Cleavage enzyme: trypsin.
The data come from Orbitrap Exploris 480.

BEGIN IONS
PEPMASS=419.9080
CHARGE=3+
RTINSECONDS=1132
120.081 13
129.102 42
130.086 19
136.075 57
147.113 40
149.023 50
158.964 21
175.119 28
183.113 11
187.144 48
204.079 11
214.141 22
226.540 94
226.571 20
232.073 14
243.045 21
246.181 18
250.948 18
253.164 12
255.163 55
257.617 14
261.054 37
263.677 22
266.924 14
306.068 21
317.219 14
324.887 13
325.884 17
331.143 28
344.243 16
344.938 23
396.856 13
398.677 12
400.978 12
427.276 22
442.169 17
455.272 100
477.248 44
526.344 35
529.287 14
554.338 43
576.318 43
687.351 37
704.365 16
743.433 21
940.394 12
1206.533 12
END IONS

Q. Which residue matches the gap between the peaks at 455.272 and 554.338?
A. Spacing 99.066 -> valine (V), residue mass 99.068.

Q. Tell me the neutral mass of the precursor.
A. 1256.702 Da [(m/z − 1.00728) × 3].

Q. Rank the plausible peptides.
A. LRGQVQVC(cam)AVK (99%)

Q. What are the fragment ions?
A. 129.102 -> y1-H2O, 130.086 -> y1-NH3, 147.113 -> y1, 246.181 -> y2, 253.164 -> b2-NH3, 317.219 -> y3, 331.143 -> VC(cam)A internal, 427.276 -> a4, 455.272 -> b4, 477.248 -> y4, 526.344 -> a5, 554.338 -> b5, 576.318 -> y5, 687.351 -> y6-NH3

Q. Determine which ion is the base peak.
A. The signal at m/z 455.272 is annotated b4: the first 4 residues (LRGQ), charge 1+.

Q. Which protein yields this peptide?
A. Chaperonin GroL (DAEQUDRAFT_732116, A0A165LVH4, Daedalea quercina), residues 293 to 303; number of other genes with the same peptide: 1.

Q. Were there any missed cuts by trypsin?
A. Cleavage was missed after R2, for a total of 1.